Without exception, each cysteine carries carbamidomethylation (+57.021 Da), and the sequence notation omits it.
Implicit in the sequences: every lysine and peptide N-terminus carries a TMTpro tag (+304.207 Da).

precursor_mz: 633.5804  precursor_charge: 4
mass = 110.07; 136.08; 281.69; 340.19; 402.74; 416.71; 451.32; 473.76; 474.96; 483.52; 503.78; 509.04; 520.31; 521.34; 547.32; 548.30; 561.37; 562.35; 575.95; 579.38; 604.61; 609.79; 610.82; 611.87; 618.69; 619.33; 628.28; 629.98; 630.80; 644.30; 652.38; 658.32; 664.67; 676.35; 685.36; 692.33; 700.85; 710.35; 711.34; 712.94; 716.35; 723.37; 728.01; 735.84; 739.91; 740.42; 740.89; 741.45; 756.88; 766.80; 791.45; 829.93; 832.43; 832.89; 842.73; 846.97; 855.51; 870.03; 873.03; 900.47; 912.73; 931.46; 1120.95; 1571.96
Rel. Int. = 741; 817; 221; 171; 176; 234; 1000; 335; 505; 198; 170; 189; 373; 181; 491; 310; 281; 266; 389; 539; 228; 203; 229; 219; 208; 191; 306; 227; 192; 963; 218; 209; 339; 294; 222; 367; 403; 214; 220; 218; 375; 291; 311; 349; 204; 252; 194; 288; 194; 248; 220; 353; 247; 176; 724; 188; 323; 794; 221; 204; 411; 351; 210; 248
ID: AGDFHR[Deamidated]NDSIYEELQK
Confidence: 0.35
Not ruled out: AGDFHRN[Deamidated]DSIYEELQK [0.20]; something unlisted [0.45]
The site of the modification is ambiguous.
Measured neutral mass: 2530.292 Da
Labelled peaks under the best match:
ion	m/z
Imm-H	110.07
Imm-Y	136.08
y4-NH3++	402.74
b5++	416.71
y1	451.32
a3	520.31
b3	548.30
y2-H2O	561.37
y2-NH3	562.35
y2	579.38
b8++	609.79
b9-H2O++	644.30
b10-H2O++	700.85
b5	832.43

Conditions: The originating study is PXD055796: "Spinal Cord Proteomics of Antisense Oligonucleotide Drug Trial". Source species: Homo sapiens. Recorded for this sample: run type: fraction series; material: spinal cord tissue; extract: high-pH reversed-phase peptide fraction; fraction: 56. Protease: trypsin. Instrument used: Orbitrap Astral. Fragmentation used: HCD.